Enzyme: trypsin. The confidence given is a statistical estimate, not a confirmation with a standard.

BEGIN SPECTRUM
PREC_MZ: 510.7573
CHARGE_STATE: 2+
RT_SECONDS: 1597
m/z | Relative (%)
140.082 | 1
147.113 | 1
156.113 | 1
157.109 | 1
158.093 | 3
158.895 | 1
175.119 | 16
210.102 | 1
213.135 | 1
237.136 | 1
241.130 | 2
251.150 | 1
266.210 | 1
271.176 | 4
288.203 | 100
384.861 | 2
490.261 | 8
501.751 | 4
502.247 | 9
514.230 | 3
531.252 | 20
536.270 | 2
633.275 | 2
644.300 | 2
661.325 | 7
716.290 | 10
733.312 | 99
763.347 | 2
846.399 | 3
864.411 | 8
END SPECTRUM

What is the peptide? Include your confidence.
RTASDSDLR, 99%

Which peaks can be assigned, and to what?
175.119 (y1+); 288.203 (y2+); 490.261 (y4+); 763.347 (y7+); 864.411 (y8+); 531.252 (b5+); 733.312 (b7+); 846.399 (b8+); 157.109 (y1-H2O+); 158.093 (y1-NH3+); 271.176 (y2-NH3+); 241.130 (b2-NH3+); 514.230 (b5-NH3+); 716.290 (b7-NH3+); 501.751 (p-H2O++); 502.247 (p-NH3++)

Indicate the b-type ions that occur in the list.
b5, b7 and b8.

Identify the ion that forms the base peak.
m/z 288.203 is assigned as y2+, that is, the last 2 residues (LR), charge 1+.

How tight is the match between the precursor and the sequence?
Theory gives m/z 510.7571; the error is then +0.5 ppm.